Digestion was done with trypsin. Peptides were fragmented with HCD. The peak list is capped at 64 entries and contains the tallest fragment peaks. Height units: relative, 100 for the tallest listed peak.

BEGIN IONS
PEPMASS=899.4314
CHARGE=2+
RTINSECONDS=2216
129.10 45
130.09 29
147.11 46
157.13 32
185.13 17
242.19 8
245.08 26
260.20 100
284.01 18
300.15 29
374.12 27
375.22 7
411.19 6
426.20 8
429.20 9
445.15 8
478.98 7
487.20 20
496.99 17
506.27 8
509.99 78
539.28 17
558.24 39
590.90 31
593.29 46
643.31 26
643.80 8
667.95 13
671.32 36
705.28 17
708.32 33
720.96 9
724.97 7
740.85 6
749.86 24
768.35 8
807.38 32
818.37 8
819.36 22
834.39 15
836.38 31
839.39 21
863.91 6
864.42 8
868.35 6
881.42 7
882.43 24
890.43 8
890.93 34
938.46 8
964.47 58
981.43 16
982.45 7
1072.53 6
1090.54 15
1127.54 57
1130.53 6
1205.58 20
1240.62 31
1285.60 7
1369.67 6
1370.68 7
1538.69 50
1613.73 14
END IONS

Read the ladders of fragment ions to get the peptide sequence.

The neutral mass of the precursor (m/z 899.4314, 2+) is 1796.848 Da.

y ladder, read from the C-terminal end, beginning with water plus a proton (19.018):
y1 147.11: +128.09 = K
y2 260.20: +113.09 = L/I
y3 375.22: +115.02 = D
y4 506.27: +131.05 = M
y5 593.29: +87.02 = S
y6 708.32: +115.03 = D
y7 836.38: +128.06 = Q
y8 964.47: +128.09 = K
y9 1127.54: +163.07 = Y
y10 1240.62: +113.08 = L/I
y11 1369.67: +129.05 = E
y13 1613.73: +244.06 = a gap (could be D + E, in either order)
Difference between MH+ and the last y ion: 184.13 = a gap (could be A + L/I, in either order)

b series, N-terminal end first, starting from the mass of a proton (1.007):
b2 185.13: +184.12 = a gap (could be A + L/I, in either order)
b3 300.15: +115.02 = D
b4 429.20: +129.05 = E
b5 558.24: +129.04 = E
b6 671.32: +113.08 = L/I
b7 834.39: +163.07 = Y
b9 1090.54: +256.15 = a gap (could be K + Q, in either order)
b10 1205.58: +115.04 = D
b 1538.69: +333.11 = a gap (could be M(+15.99) + W, in either order)
Delta mass, final b ion to full peptide (MH+ minus water): 241.15 = a gap (could be L/I + Q, in either order)

That gives {184.12}DEELYKQDSMDLK; these steps do not settle the rest. Leu and Ile weigh the same, so both are written L.

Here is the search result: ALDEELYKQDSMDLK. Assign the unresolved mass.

184.12: AL, 184.121 by calculation
The peptide's calculated mass is 1796.850 Da.

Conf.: 99%
Labelled peaks: 129.10 y1-H2O; 130.09 y1-NH3; 147.11 y1; 157.13 a2; 185.13 b2; 242.19 y2-H2O; 245.08 int DE; 260.20 y2; 300.15 b3; 374.12 int DEE; 375.22 y3; 411.19 b4-H2O; 429.20 b4; 487.20 int LDEE; 506.27 y4; 558.24 b5; 593.29 y5; 671.32 b6; 708.32 y6; 740.85 y12-H2O++; 749.86 y12++; 807.38 y13++; 818.37 y7-H2O; 819.36 y7-NH3; 834.39 b7; 836.38 y7; 863.91 y14++; 890.43 parent-H2O++; 890.93 parent-NH3++; 964.47 y8; 1072.53 b9-H2O; 1090.54 b9; 1127.54 y9; 1205.58 b10; 1240.62 y10; 1369.67 y11; 1370.68 y11 13C; 1538.69 b13; 1613.73 y13